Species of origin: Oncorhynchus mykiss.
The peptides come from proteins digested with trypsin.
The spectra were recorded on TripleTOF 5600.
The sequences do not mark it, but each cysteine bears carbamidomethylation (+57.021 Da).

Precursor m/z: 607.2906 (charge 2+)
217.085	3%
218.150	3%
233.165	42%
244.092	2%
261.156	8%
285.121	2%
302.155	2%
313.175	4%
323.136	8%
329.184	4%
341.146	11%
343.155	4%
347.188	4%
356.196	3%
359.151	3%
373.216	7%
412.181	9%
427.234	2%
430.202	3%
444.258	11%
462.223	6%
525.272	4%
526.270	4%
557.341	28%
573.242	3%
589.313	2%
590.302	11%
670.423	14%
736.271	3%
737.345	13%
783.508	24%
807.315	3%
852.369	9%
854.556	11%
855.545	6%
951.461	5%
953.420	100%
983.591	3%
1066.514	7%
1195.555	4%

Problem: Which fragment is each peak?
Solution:
y2 +AK: 218.150
y3 +E: 347.188
y4 +D: 462.223
y6 +FQ: 737.345
y7 +D: 852.369
y8 +T: 953.420
y9 +I: 1066.514
b2 +FI: 261.156
y3-H2O: 329.184
y5-NH3: 573.242
a2: 233.165
internal QD: 244.092

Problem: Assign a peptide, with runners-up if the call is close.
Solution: FITDFQDEAK (almost certain)
Looks chimeric with: ETQALILAPTR, charge 2, m/z 606.85; its peaks: y3 373.216, y4 444.258, y5 557.341, y6 670.423, y7 783.508